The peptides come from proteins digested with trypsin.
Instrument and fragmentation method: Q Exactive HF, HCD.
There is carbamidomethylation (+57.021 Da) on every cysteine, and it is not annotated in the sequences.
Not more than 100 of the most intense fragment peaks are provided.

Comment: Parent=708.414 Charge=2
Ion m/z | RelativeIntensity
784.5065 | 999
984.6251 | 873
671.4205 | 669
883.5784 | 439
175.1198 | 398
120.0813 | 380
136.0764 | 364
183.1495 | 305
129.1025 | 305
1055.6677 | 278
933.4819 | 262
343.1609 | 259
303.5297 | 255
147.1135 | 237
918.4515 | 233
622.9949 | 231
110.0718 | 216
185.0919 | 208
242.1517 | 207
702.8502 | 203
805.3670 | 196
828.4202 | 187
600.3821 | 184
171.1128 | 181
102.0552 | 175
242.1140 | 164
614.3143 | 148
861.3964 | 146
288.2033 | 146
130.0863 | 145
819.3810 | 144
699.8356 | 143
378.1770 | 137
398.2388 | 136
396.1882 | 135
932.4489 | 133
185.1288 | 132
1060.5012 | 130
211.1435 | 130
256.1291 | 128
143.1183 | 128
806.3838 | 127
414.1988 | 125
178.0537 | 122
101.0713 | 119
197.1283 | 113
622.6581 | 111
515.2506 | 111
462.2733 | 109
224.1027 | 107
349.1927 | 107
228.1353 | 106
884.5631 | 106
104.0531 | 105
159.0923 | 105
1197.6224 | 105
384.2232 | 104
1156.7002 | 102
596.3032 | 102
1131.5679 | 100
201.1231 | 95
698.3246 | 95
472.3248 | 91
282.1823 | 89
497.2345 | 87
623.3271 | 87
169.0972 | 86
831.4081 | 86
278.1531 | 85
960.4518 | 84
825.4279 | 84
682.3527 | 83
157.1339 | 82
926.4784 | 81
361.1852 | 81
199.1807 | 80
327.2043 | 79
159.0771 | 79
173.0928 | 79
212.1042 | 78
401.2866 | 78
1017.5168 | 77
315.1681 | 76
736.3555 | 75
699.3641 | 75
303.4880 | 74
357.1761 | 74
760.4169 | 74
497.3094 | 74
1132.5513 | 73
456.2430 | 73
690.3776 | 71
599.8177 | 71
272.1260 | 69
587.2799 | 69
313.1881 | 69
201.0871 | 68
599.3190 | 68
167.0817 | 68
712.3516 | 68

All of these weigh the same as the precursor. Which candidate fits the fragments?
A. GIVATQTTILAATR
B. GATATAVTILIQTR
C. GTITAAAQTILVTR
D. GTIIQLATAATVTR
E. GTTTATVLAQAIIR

Candidate E. Match counts for b and y ions: 2 for A, 1 for B, 2 for C, 2 for D and 12 for E.

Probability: 0.99
Labelled peaks: y(7) = 784.51 | y(9) = 984.63 | y(6) = 671.42 | y(8) = 883.58 | y(1) = 175.12 | y(10) = 1055.67 | b(4)-H2O = 343.16 | y(5) = 600.38 | b(3)-H2O = 242.11 | b(7)-H2O = 614.31 | y(2) = 288.20 | b(5)-H2O = 414.20 | imm(Q) = 101.07 | b(6)-H2O = 515.25 | internal LAQA = 384.22 | y(11) = 1156.70 | y(4) = 472.32 | b(2) = 159.08 | y(3) = 401.29 | internal LAQ = 313.19